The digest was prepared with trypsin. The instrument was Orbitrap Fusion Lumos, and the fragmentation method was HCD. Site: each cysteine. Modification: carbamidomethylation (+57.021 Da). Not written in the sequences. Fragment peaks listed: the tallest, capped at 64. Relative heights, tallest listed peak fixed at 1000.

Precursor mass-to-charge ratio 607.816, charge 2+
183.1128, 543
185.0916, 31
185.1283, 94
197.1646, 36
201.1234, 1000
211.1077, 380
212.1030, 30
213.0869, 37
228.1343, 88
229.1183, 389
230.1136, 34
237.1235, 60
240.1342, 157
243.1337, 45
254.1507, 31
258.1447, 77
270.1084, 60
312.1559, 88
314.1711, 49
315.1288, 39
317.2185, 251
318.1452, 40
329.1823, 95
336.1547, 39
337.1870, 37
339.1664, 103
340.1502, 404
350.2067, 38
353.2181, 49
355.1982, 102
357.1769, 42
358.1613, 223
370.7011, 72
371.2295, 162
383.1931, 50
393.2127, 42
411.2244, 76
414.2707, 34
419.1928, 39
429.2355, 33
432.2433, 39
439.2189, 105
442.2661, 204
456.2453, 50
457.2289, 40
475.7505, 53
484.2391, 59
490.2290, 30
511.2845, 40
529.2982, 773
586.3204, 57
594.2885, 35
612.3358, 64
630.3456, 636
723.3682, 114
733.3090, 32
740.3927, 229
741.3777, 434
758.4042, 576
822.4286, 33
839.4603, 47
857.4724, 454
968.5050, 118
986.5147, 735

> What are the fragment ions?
{"317.22": "y3", "432.24": "y4", "529.30": "y5", "630.35": "y6", "758.40": "y7", "857.47": "y8", "429.24": "y8²⁺", "986.51": "y9", "229.12": "b2", "358.16": "b3", "457.23": "b4", "511.28": "y5-H2O", "612.34": "y6-H2O", "740.39": "y7-H2O", "741.38": "y7-NH3", "370.70": "y7-H2O²⁺", "839.46": "y8-H2O", "968.51": "y9-H2O", "211.11": "b2-H2O", "340.15": "b3-H2O", "439.22": "b4-H2O", "201.12": "a2", "185.09": "int(PD-CO)", "212.10": "int(QT-H2O)", "213.09": "int(PD)", "228.13": "int(VQ)", "230.11": "int(QT)", "270.11": "int(PDG)", "329.18": "int(VQT)", "339.17": "int(EVQ-H2O)", "357.18": "int(EVQ)", "383.19": "int(PDGI)", "456.25": "int(VEVQ)"}

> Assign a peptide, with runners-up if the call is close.
EVEVQTPDGIK [firm, 99%]

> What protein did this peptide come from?
Amine oxidase domain-containing protein (CTHT_0057670, G0SCL6, Chaetomium thermophilum), residues 111 to 121.

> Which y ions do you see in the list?
y3, y4, y5, y6, y7, y8 and y9.

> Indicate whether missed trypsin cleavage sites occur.
Missed sites: 0.

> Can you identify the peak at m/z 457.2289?
The ion b4 gives the peak at m/z 457.2289; it corresponds to the first 4 residues (EVEV), charge 1+.